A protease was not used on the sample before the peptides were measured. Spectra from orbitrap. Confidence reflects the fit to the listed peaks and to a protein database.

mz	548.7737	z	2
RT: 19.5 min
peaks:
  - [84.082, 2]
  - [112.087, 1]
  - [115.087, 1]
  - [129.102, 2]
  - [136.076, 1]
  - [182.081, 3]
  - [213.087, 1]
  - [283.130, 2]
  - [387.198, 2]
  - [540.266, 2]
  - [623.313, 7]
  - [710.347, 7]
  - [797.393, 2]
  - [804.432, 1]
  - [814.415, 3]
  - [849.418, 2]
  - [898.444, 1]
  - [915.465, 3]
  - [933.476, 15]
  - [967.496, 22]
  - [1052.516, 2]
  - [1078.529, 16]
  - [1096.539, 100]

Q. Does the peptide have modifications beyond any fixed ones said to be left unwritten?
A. None.

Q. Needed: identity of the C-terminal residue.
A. Y = tyrosine.

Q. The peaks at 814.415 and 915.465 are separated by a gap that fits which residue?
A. Peak-to-peak difference 101.050; matches threonine (T), residue mass 101.048.

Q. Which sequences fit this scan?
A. {"ETRSPSRTY": "99%"}

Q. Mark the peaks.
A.
- immonium R-NH3, 112.087
- immonium Y, 136.076
- y1, 182.081
- b2-H2O, 213.087
- y2, 283.130
- b3, 387.198
- y5, 623.313
- y6, 710.347
- b7-NH3, 797.393
- b7, 814.415
- y7-NH3, 849.418
- b8-NH3, 898.444
- b8, 915.465
- y8, 967.496
- prec, 1096.539

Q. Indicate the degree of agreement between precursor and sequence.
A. The mass error is +1.8 ppm, as the calculated m/z is 548.7727.